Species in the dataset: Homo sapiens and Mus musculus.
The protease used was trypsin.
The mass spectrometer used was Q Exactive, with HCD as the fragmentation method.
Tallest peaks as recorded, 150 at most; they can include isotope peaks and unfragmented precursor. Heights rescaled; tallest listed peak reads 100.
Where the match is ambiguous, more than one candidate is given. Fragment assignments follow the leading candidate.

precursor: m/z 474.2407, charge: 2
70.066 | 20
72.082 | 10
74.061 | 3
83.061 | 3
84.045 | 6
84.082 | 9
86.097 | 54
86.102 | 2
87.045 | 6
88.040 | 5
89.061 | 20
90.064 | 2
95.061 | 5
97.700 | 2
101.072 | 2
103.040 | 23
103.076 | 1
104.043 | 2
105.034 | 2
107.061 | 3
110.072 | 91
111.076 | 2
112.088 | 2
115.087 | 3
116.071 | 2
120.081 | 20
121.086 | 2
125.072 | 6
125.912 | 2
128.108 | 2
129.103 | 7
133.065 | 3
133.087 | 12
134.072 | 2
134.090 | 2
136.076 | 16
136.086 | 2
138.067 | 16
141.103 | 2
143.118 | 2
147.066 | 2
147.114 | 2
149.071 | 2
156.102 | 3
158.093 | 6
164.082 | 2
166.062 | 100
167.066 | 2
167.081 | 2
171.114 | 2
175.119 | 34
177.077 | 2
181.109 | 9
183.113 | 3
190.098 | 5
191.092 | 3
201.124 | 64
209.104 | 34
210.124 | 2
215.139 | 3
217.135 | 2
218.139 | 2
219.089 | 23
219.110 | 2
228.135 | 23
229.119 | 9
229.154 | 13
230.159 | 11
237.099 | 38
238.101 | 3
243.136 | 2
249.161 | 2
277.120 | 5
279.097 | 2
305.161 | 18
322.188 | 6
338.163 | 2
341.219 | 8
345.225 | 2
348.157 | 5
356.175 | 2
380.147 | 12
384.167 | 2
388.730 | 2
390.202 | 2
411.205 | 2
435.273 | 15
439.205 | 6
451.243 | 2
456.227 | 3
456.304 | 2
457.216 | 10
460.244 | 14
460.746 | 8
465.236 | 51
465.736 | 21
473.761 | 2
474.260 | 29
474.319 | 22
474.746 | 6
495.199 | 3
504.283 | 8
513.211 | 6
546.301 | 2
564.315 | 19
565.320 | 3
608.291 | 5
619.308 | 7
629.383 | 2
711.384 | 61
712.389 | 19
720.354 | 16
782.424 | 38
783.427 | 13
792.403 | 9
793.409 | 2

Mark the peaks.
175.119: y_1 +R, 322.188: y_2 +F, 435.273: y_3 +I, 564.315: y_4 +E, 711.384: y_5 +F, 782.424: y_6 +A, 166.062: b_1 +[+27.9949]-H, 237.099: b_2 +A, 384.167: b_3 +F, 513.211: b_4 +E, 158.093: y_1-NH3, 305.161: y_2-NH3, 546.301: y_4-H2O, 219.089: b_2-H2O, 495.199: b_4-H2O, 138.067: a_1, 209.104: a_2, 356.175: a_3, 465.236: precursor-H2O++, 215.139: EI-CO internal, 243.136: EI internal, 277.120: FE internal, 348.157: AFE internal, 390.202: FEI internal, 84.045: immonium E-H2O, 86.097: immonium L/I, 110.072: immonium H, 112.088: immonium R-NH3, 120.081: immonium F, 111.076: immonium H M+1, 121.086: immonium F M+1, 167.066: b_1 M+1, 238.101: b_2 M+1, 465.736: precursor-H2O++ M+1, 565.320: y_4 M+1, 712.389: y_5 M+1, 783.427: y_6 M+1

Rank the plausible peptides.
#1 [+27.9949]-HAFEIFR 90%

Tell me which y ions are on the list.
y1, y2, y3, y4, y5 and y6.

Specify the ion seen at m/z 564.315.
The peak at m/z 564.315 is assigned to y_4, which represents the last 4 residues (EIFR), charge 1+.

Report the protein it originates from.
Cullin-3 (CUL3, Q13618, Homo sapiens), residues 530 to 536 (not unique: other genes encoding it, 2).